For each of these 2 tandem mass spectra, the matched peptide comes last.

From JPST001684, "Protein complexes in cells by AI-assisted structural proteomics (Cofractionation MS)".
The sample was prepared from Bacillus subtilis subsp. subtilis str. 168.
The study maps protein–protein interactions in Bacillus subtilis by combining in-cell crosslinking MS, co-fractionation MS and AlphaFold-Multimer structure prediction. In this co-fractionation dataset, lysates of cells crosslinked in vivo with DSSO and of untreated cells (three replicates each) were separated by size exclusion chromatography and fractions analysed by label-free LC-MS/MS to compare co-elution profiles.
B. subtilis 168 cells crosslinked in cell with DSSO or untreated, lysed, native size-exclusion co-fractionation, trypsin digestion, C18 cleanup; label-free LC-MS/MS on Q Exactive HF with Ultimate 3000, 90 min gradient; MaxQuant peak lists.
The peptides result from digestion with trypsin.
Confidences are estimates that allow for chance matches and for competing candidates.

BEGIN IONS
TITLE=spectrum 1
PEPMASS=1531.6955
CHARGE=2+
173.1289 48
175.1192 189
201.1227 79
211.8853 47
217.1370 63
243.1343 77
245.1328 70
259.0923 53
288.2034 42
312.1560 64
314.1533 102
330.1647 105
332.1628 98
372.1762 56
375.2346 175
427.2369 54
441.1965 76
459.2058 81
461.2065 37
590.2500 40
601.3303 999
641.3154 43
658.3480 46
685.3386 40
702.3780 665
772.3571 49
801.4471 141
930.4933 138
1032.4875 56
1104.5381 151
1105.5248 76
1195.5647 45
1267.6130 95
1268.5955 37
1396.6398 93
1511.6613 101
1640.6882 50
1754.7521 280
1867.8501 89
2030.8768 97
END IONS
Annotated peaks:
- y1, 175.1192
- y2, 288.2034
- y3, 375.2346
- y5, 601.3303
- y6, 702.3780
- y7, 801.4471
- y8, 930.4933
- y9, 1104.5381
- y10, 1267.6130
- y11, 1396.6398
- y12, 1511.6613
- y13, 1640.6882
- y14, 1754.7521
- y15, 1867.8501
- y16, 2030.8768
- b2, 245.1328
- b3, 332.1628
- b9, 1032.4875
- b10, 1195.5647
- y6-NH3, 685.3386
- b3-H2O, 314.1533
- b4-H2O, 427.2369
- b7-H2O, 772.3571
- a2, 217.1370
- int(SL-CO), 173.1289
- int(SL), 201.1227
- int(LE), 243.1343
- int(EE), 259.0923
- int(SLE-H2O), 312.1560
- int(SLE), 330.1647
- int(LEE), 372.1762
- int(SLEE), 459.2058
- int(MSLE), 461.2065
Putative peptide: IMSLEESLEYLNEDEYC[+71.0371]EVTPESIR
Chance of being right: 0.90
Runners-up: none
Taxon: Bacillus subtilis

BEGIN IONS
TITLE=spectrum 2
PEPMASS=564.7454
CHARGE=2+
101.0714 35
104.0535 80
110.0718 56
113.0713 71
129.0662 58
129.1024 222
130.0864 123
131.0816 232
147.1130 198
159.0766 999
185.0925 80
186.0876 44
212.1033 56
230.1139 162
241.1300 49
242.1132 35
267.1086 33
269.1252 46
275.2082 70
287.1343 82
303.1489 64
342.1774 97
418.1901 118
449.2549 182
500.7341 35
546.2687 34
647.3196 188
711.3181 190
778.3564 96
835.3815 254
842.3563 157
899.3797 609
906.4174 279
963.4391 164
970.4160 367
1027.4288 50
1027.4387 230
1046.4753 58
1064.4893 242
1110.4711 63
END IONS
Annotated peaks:
- y1, 147.1130
- y2, 275.2082
- y3, 449.2549
- y5, 711.3181
- y6, 842.3563
- y7, 899.3797
- y8, 970.4160
- y9, 1027.4387
- b2, 159.0766
- b3, 230.1139
- b4, 287.1343
- y1-H2O, 129.1024
- y1-NH3, 130.0864
- y4-H2O, 546.2687
- y5-CH4SO, 647.3196
- y6-CH4SO, 778.3564
- y7-CH4SO, 835.3815
- y8-CH4SO, 906.4174
- y9-CH4SO, 963.4391
- b3-H2O, 212.1033
- b4-H2O, 269.1252
- a2, 131.0816
- int(GA-CO), 101.0714
- int(GA), 129.0662
- int(GAG), 186.0876
- int(C[+71.0371]K), 303.1489
- imm(M), 104.0535
Putative peptide: TGAGMM[+15.9949]DC[+71.0371]KK
Chance of being right: 0.90
Runners-up: none
Taxon: Bacillus subtilis